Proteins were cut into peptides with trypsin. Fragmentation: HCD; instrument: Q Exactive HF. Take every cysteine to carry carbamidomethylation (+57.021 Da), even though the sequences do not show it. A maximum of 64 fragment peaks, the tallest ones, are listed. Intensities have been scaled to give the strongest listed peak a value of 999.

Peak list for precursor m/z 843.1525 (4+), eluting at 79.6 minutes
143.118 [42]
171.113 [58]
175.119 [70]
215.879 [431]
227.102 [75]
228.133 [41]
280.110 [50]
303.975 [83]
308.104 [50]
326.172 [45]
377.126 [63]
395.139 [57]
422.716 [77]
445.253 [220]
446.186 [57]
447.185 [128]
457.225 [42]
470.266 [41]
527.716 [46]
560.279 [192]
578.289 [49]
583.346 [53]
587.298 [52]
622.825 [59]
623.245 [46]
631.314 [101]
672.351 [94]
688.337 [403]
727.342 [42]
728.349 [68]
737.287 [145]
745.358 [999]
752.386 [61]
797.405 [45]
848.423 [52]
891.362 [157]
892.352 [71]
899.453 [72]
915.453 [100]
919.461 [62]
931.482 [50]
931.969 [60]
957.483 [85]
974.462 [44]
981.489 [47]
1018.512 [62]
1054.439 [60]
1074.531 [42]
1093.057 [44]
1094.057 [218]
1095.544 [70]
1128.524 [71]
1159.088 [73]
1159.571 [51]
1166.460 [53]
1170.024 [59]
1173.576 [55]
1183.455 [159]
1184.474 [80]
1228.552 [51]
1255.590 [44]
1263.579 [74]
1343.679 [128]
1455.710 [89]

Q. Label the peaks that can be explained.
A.
175.119,y1
445.253,y4
560.279,y5
631.314,y6
688.337,y7
745.358,y8
422.716,y9++
915.453,y10
622.825,y13++
1455.710,y16
728.349,y16++
931.482,y20++
1094.057,y23++
308.104,b2
395.139,b3
623.245,b5
737.287,b6
891.362,b8
1054.439,b9
1183.455,b10
1263.579,b24++
727.342,y8-H2O
377.126,b3-H2O
1166.460,b10-NH3
1170.024,b22-NH3++
280.110,a2
143.118,internal-VA-CO
171.113,internal-VA
227.102,internal-EP
228.133,internal-AVG
326.172,internal-PEV
447.185,internal-PGYE

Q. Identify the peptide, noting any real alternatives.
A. {"CFSIDNPGYEPEVVAVHPGGETVAVGGADGNVR": "very strong, 99%"}

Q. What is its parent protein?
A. WD repeat-containing protein 1 (WDR1, Q2KJH4), residues 438 to 470.

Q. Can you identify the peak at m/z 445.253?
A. m/z 445.253, ion y4, the last 4 residues (GNVR), charge 1+.